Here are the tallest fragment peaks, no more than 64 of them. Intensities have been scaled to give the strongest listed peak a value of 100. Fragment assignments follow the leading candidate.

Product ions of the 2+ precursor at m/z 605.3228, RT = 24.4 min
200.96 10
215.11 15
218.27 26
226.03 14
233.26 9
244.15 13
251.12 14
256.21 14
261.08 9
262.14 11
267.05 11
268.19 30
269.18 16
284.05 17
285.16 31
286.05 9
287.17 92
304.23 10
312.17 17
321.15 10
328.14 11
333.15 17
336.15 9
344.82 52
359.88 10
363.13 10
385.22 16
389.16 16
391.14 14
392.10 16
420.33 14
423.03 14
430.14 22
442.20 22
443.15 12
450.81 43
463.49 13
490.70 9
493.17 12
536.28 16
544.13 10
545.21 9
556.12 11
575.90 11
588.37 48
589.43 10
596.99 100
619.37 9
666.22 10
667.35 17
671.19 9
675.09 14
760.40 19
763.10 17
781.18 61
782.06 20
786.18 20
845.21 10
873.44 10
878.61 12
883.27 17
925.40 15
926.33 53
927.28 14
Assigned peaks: b2 285.16 | b2-17 268.19 | y4 536.28 | y7 925.40 | y7^2 463.49 | b2-18 267.05 | y2-17 321.15
Putative peptide: QRPYEVVYR
Match probability: 80%
Alternative assignments: none close
Observed mass: 1208.631 Da

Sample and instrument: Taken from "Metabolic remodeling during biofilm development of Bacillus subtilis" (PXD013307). Taxonomy: Bacillus subtilis subsp. subtilis NCIB 3610 = ATCC 6051 = DSM 10. Sample conditions: strain: NCIB 3610; material: pellicle biofilm cells; time: 28 h. The protease here was trypsin. For these spectra the fragmentation method was HCD. Fragment m/z values are accurate only to about 0.5.